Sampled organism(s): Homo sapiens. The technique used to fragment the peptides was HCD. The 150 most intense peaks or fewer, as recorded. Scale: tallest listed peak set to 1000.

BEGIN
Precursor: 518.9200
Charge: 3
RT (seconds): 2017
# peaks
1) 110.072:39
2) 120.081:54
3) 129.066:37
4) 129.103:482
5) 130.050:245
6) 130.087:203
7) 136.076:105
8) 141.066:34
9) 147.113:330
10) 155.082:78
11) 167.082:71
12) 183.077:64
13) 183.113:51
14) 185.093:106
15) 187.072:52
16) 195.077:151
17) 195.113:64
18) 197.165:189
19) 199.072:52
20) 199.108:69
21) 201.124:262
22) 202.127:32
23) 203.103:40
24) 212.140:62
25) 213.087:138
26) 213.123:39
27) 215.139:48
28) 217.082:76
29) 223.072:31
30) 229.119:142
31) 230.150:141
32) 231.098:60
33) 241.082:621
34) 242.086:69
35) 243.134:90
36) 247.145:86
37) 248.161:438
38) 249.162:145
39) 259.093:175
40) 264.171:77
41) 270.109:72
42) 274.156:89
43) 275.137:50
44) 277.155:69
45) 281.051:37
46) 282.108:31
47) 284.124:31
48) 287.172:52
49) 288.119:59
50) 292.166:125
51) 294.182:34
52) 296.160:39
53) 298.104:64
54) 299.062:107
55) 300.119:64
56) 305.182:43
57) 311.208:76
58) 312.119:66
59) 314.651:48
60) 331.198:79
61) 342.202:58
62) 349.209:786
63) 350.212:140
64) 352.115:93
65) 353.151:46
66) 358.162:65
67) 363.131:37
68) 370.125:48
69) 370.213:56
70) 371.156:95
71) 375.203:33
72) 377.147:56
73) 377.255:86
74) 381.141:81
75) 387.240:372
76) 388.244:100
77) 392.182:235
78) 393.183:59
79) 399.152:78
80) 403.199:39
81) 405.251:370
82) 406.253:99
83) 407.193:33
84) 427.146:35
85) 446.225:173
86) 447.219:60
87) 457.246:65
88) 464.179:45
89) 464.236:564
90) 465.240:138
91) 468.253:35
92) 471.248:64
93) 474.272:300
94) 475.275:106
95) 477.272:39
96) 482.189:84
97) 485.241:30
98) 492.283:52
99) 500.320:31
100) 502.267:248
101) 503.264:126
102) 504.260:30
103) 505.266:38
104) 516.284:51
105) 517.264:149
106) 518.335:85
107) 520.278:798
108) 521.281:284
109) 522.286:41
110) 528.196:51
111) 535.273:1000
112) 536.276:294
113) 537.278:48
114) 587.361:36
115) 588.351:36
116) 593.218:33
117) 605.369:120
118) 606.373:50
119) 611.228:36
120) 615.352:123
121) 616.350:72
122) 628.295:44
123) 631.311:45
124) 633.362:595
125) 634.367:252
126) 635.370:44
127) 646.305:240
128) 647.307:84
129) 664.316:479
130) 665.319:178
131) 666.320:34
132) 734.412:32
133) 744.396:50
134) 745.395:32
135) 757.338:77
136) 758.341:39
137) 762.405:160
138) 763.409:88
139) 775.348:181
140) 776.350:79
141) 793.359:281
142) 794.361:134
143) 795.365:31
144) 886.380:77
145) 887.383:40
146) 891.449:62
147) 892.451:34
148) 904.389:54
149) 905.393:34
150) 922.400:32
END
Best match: KYLDLEEEADTTK (highly likely)
Chemical formula: C67H107N15O27
Monoisotopic mass: 1553.7461 Da
Error: -5.1 ppm
Backbone bonds with an ion: 10 of 12
Protein match: BAG family molecular chaperone regulator 5 (BAG5, Q9UL15)
Organism: Homo sapiens
Order not shown by the fragments: K1-Y2, D4-L5
Annotation: 129.103 -> y1-H2O, 130.087 -> y1-NH3, 136.076 -> imm Y, 147.113 -> y1, 185.093 -> internal-TT-H2O, 187.072 -> internal-AD, 199.072 -> internal-DT-H2O, 201.124 -> internal-LD-CO, 202.127 -> internal-LD-CO isotope, 203.103 -> internal-TT, 215.139 -> internal-LE-CO, 217.082 -> internal-DT, 229.119 -> internal-LD, 230.150 -> y2-H2O, 231.098 -> internal-EE-CO, 241.082 -> internal-EE-H2O, 242.086 -> internal-EE-H2O isotope, 243.134 -> internal-LE, 248.161 -> y2, 249.162 -> internal-YL-CO, 259.093 -> internal-EE, 264.171 -> a2, 270.109 -> internal-ADT-H2O, 274.156 -> b2-H2O, 275.137 -> b2-NH3, 277.155 -> internal-YL, 288.119 -> internal-ADT, 292.166 -> b2, 331.198 -> y3-H2O, 342.202 -> internal-LDL, 349.209 -> y3, 350.212 -> y3 isotope, 358.162 -> internal-DLE, 377.255 -> a3, 387.240 -> b3-H2O, 388.244 -> b3-H2O isotope, 392.182 -> internal-YLD, 393.183 -> internal-YLD isotope, 405.251 -> b3, 406.253 -> b3 isotope, 446.225 -> b7^2+, 464.236 -> y4, 465.240 -> y4 isotope, 471.248 -> internal-LDLE, 502.267 -> b4-H2O, 505.266 -> internal-YLDL, 517.264 -> y5-H2O, 535.273 -> y5, 536.276 -> y5 isotope, 537.278 -> y5 2nd isotope, 605.369 -> a5, 606.373 -> a5 isotope, 615.352 -> b5-H2O, 616.350 -> b5-H2O isotope, 633.362 -> b5, 634.367 -> b5 isotope, 635.370 -> b5 2nd isotope, 646.305 -> y6-H2O, 647.307 -> y6-H2O isotope, 664.316 -> y6, 665.319 -> y6 isotope, 666.320 -> y6 2nd isotope, 734.412 -> a6, 744.396 -> b6-H2O, 745.395 -> b6-H2O isotope, 762.405 -> b6, 763.409 -> b6 isotope, 775.348 -> y7-H2O, 776.350 -> y7-H2O isotope, 793.359 -> y7, 794.361 -> y7 isotope, 795.365 -> y7 2nd isotope, 891.449 -> b7, 892.451 -> b7 isotope, 904.389 -> y8-H2O, 905.393 -> y8-H2O isotope, 922.400 -> y8